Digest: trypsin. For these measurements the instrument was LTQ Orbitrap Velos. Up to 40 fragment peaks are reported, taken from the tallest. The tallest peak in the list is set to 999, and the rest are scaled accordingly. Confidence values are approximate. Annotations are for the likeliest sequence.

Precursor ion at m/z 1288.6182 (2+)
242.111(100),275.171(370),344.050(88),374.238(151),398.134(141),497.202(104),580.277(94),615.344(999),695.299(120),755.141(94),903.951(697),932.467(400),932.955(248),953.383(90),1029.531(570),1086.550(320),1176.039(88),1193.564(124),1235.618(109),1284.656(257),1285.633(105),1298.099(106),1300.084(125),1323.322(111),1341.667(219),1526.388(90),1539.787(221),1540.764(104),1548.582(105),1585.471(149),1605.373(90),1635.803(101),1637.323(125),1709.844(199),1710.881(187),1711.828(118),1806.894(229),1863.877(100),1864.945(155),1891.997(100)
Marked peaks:
- 242.111: P(+15.99)GA internal
- 275.171: y3
- 374.238: y4
- 398.134: b5-NH3
- 497.202: b6-NH3
- 615.344: y7
- 695.299: b9-H2O
- 903.951: y20(2+)
- 932.467: y10
- 1029.531: y11
- 1086.550: y12
- 1284.656: y14
- 1341.667: y15
- 1539.787: y17
- 1709.844: y19
- 1806.894: y20
Peptide call: GNDGAVGAAGPP(+15.99)GPTGPTGPP(+15.99)GFP(+15.99)GAVGAK
Estimated confidence: 35%
Observed mass: 2575.222 Da